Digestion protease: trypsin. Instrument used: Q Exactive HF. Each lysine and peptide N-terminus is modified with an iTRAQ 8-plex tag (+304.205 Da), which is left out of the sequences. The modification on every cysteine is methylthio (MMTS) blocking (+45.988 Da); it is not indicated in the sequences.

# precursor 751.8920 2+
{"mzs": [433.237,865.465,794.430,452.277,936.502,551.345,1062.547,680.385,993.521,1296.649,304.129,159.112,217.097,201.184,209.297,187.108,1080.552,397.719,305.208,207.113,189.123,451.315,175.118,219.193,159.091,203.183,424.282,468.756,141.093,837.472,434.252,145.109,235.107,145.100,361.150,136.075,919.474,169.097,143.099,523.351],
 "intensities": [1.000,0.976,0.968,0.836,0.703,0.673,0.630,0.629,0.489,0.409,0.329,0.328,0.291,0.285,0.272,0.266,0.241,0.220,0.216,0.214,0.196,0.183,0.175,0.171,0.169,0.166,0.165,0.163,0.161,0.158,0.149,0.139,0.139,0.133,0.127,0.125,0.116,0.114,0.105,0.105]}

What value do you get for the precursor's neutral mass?
1501.769 Da = 2 × (m/z − 1.00728).

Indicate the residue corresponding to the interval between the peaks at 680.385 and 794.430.
Difference 114.045, in line with asparagine (N) (residue mass 114.043).

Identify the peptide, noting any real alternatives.
FVENAAGSFSVA, 0.99

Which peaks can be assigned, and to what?
y2 (189.123) | b1 (452.277) | b2 (551.345) | b3 (680.385) | b4 (794.430) | b5 (865.465) | b6 (936.502) | b7 (993.521) | b8 (1080.552) | b6-NH3 (919.474) | b8-H2O (1062.547) | b10-H2O (1296.649) | a1 (424.282) | a2 (523.351) | a5 (837.472) | internal SV-CO (159.112) | internal SV-H2O (169.097) | internal SV (187.108) | internal SF-CO (207.113) | internal SF-H2O (217.097) | internal SF (235.107) | cleaved tag (305.208)

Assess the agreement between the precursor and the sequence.
Compared with the calculated m/z (751.8933), the error amounts to -1.7 ppm.

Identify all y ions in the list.
y2.

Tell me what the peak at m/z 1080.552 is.
Peak at m/z 1080.552, assigned b8: the first 8 residues (FVENAAGS), charge 1+.